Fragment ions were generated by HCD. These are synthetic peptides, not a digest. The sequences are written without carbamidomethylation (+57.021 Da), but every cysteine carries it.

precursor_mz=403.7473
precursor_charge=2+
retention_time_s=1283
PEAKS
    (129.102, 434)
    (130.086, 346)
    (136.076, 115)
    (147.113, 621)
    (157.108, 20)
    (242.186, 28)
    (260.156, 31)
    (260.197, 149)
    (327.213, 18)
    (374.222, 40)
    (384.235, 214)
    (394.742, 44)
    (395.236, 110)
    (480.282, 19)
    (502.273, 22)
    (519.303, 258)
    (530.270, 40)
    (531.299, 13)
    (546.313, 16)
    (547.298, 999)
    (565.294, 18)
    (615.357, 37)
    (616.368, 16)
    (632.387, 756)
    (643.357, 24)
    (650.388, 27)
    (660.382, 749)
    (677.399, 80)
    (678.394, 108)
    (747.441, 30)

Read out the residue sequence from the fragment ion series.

Taking the precursor at m/z 403.7473 with its charge of 2+, we get a neutral mass of 805.480 Da.

For the y series, read from the C-terminus and start from water plus a proton (19.018):
y1 147.113: +128.095 = K
y2 260.197: +113.084 = L/I
y4 480.282: +220.085 = a mass that would fit G + Y
y6 650.388: +170.106 = a mass that would fit A + V, or G + L/I
Gap between the last y ion and the whole peptide (MH+): 156.10 = R

b ions, from the N-terminus, starting at a proton (1.007):
b 327.213: +326.206 = a gap, not read here
b 384.235: +57.022 = G
b 547.298: +163.063 = Y
b 660.382: +113.084 = L/I
From the final b ion to the full peptide (MH+, water subtracted): 128.09 = K

The steps fix R<gap 170.106>GYLK, where a mass stands for residues that they leave open. I and L are not distinguished.

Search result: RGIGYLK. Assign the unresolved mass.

- GI: calculated 170.106, observed 170.106
Peptide mass: 805.481 Da (calculated).

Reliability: 0.99
Labelled peaks: 129.102 -> y1-H2O | 130.086 -> y1-NH3 | 136.076 -> imm. Y | 147.113 -> y1 | 242.186 -> y2-H2O | 260.197 -> y2 | 327.213 -> b3 | 384.235 -> b4 | 394.742 -> precursor-H2O^2 | 395.236 -> precursor-NH3^2 | 480.282 -> y4 | 519.303 -> a5 | 530.270 -> b5-NH3 | 547.298 -> b5 | 632.387 -> a6 | 643.357 -> b6-NH3 | 650.388 -> y6 | 660.382 -> b6